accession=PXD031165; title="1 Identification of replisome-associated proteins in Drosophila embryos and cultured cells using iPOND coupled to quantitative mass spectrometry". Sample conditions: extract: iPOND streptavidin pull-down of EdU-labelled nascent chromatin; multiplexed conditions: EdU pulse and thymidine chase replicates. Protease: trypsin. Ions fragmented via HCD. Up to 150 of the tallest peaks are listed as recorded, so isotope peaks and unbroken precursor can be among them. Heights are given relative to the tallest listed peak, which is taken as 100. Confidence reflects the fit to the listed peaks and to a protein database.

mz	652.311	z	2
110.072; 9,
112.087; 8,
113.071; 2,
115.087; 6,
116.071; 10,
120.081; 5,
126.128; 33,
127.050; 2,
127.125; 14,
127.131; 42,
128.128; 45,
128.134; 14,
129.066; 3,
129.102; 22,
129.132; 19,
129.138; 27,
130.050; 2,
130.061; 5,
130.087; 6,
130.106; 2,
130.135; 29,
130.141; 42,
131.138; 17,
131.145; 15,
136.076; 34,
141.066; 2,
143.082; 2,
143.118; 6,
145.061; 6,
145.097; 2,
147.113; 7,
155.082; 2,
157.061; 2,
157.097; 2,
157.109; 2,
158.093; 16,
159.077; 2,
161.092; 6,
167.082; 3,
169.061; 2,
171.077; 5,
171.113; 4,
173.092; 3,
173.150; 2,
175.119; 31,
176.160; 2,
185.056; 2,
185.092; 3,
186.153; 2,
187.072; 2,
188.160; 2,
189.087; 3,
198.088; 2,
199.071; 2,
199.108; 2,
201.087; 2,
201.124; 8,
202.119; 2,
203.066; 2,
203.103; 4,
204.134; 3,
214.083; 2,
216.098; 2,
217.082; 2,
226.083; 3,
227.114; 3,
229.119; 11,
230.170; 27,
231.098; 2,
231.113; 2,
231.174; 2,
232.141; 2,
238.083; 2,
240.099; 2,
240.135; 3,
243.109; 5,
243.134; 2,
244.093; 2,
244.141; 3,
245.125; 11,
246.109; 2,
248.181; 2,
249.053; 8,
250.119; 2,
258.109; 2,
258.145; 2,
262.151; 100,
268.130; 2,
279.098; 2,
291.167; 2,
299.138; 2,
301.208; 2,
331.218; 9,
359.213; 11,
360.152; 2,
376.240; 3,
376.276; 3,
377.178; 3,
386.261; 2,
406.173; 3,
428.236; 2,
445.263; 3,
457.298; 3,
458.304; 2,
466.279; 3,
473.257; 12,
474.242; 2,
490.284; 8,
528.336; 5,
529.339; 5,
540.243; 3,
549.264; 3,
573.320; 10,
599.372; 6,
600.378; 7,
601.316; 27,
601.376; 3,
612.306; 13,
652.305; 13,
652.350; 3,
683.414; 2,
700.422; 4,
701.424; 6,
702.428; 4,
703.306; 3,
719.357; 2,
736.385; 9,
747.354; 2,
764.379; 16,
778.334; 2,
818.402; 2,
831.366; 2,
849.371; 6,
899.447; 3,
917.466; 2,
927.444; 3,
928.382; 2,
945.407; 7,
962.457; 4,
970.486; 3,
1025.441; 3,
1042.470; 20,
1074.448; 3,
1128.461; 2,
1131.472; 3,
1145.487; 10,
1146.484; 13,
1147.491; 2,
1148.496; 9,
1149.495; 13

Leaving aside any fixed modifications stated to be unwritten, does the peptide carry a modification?
Modified: yes (a TMT 6/10/11-plex tag on the N-terminus).

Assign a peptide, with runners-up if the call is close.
{"(tmt)-ENQYYDSR": 0.99}

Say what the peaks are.
175.119 = y1, 262.151 = y2, 377.178 = y3, 540.243 = y4, 703.306 = y5, 831.366 = y6, 945.407 = y7, 359.213 = b1, 473.257 = b2, 601.316 = b3, 764.379 = b4, 927.444 = b5, 1042.470 = b6, 157.109 = y1-H2O, 158.093 = y1-NH3, 244.141 = y2-H2O, 245.125 = y2-NH3, 360.152 = y3-NH3, 928.382 = y7-NH3, 747.354 = b4-NH3, 1025.441 = b6-NH3, 331.218 = a1, 445.263 = a2, 573.320 = a3, 736.385 = a4, 899.447 = a5, 185.056 = DS-H2O internal, 203.066 = DS internal, 243.109 = NQ internal, 279.098 = YD internal, 406.173 = NQY internal, 112.087 = imm R-NH3, 136.076 = imm Y, 230.170 = intact tag, 126.128 = tag reporter, 127.125 = tag reporter, 127.131 = tag reporter, 128.128 = tag reporter, 128.134 = tag reporter, 129.132 = tag reporter, 129.138 = tag reporter, 130.135 = tag reporter, 130.141 = tag reporter, 131.138 = tag reporter, 131.145 = tag reporter, 231.174 = intact tag M+1

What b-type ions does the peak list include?
b1, b2, b3, b4, b5 and b6.

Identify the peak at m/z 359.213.
The ion at m/z 359.213 is b1, corresponding to the first residue (E), charge 1+.

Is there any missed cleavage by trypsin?
No missed sites.